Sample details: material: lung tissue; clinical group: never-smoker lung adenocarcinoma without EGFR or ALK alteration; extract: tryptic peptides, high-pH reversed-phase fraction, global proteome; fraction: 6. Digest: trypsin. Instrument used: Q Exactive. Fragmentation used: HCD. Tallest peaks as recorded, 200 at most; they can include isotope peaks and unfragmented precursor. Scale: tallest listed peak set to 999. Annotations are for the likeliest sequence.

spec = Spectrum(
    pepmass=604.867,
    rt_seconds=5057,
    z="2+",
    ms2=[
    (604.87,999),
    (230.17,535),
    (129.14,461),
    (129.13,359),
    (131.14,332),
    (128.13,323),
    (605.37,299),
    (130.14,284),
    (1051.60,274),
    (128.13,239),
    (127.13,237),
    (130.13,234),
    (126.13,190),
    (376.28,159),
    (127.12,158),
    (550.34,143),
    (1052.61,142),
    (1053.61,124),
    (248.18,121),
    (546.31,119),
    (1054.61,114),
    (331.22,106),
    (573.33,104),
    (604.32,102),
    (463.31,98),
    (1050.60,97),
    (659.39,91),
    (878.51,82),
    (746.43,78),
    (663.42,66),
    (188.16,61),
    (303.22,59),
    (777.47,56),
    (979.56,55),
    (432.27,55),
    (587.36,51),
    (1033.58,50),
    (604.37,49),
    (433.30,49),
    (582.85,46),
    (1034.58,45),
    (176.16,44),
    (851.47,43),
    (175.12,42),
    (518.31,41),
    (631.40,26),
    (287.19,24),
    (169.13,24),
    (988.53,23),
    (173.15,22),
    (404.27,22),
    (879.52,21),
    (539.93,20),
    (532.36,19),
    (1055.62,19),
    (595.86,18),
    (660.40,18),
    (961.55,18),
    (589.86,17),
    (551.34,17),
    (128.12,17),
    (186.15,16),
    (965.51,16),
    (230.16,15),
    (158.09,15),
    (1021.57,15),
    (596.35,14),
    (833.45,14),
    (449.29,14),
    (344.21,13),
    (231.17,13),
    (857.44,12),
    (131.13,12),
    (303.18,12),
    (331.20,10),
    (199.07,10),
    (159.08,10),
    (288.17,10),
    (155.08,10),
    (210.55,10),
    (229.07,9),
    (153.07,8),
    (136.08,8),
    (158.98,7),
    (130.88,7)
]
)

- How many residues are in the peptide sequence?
  A total of 7 residues.

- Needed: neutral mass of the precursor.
  Applying (m/z − 1.00728) × 2 yields 1207.719 Da.

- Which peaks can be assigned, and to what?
  376.28,y1 +K(+229.16)
463.31,y2 +S
550.34,y3 +S
663.42,y4 +L
777.47,y5 +N
878.51,y6 +T
331.22,b1 +(+229.16)-T
432.27,b2 +T
546.31,b3 +N
659.39,b4 +L
746.43,b5 +S
833.45,b6 +S
303.22,a1
404.27,a2
518.31,a3
631.40,a4
595.86,p-H2O 2+
596.35,p-NH3 2+
604.87,p 2+
230.17,whole tag
126.13,tag reporter
127.12,tag reporter
127.13,tag reporter
128.12,tag reporter
128.13,tag reporter
128.13,tag reporter
129.13,tag reporter
129.14,tag reporter
130.13,tag reporter
130.14,tag reporter
131.13,tag reporter
131.14,tag reporter
231.17,whole tag isotope
551.34,y3 isotope
605.37,p 2+ isotope
660.40,b4 isotope
879.52,y6 isotope

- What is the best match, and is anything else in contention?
  (+229.16)-TTNLSSK(+229.16) - 99%

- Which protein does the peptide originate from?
  Exocyst complex component 5 (EXOC5, O00471), residues 314 to 320.